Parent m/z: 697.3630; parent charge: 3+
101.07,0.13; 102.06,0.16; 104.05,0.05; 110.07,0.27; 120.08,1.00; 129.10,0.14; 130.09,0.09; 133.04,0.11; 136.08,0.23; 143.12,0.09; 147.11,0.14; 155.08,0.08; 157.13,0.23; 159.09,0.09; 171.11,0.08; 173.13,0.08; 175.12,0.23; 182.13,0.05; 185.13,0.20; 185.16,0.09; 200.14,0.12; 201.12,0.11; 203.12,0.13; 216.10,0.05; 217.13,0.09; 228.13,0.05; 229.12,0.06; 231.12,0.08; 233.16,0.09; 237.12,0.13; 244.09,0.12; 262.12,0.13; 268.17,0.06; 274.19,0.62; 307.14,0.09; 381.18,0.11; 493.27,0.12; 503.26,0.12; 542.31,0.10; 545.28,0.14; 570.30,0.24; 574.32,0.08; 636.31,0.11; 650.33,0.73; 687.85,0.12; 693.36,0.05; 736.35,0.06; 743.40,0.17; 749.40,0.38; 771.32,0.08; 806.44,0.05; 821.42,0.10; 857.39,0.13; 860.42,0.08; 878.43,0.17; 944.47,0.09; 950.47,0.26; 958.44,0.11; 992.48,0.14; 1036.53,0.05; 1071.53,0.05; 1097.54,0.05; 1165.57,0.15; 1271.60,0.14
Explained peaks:
  110.07 immonium H
  157.13 a2
  136.08 immonium Y
  185.13 b2
  102.06 immonium E
  147.11 y1
  1271.60 y11
  129.10 y1-H2O
  857.39 y7
  101.07 immonium Q
  958.44 y8
  133.04 immonium C(cam)
  636.31 y11++
  821.42 y15++
  130.09 y1-NH3
  944.47 y17-H2O++
  307.14 y2
  268.17 b3-H2O
  736.35 y13++
  1071.53 y9
Peptide: LATYGITVAELTGDHQLC(+57.02)K [90%]
Elemental formula: C91H148N24O30S | Observed mass: 2089.067 Da | Order not fixed by the main ion series: L1-A2, T3-Y4, G5-I6, T7-V8, A9-E10, G13-L17

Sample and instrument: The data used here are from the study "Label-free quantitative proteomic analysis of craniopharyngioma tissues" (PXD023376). Source species: Homo sapiens. Digestion of the proteins employed trypsin. Recorded with HCD fragmentation (instrument: Q Exactive Plus).